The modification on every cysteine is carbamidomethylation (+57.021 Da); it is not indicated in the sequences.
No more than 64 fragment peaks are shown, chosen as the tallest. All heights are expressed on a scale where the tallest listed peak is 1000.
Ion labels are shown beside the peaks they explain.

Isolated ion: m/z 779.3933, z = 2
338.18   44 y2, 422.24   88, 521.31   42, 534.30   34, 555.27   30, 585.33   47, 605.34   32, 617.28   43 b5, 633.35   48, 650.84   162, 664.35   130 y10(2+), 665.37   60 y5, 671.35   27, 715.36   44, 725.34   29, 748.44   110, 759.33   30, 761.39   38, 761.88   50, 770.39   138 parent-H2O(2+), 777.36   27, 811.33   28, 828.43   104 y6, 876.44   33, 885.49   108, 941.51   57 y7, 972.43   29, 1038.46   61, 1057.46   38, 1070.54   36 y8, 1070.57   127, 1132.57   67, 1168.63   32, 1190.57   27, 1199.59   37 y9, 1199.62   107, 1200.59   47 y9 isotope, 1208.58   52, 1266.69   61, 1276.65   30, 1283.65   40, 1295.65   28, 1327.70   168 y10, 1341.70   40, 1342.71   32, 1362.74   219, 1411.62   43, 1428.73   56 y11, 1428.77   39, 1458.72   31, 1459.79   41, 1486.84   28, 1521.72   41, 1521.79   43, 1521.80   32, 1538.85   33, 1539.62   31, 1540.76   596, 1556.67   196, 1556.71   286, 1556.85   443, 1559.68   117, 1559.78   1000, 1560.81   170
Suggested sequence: ETKEEIYDIVYR [probable]
Modifications: none
Monoisotopic mass: 1556.7722 Da
Mass error: -0.1 ppm
Matched intensity: 15%
Bond coverage: 8 of 11
From protein: GNAT family N-acetyltransferase (D1632_04370, A0A3M7LEI9)
Protein positions: 159-170

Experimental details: Species of origin: Chryseobacterium nematophagum. Conditions of this sample: material: culture supernatant (secreted proteins); time: overnight culture; extract: TCA precipitation. The peptides come from proteins digested with trypsin. Note that the instrument was timsTOF HT.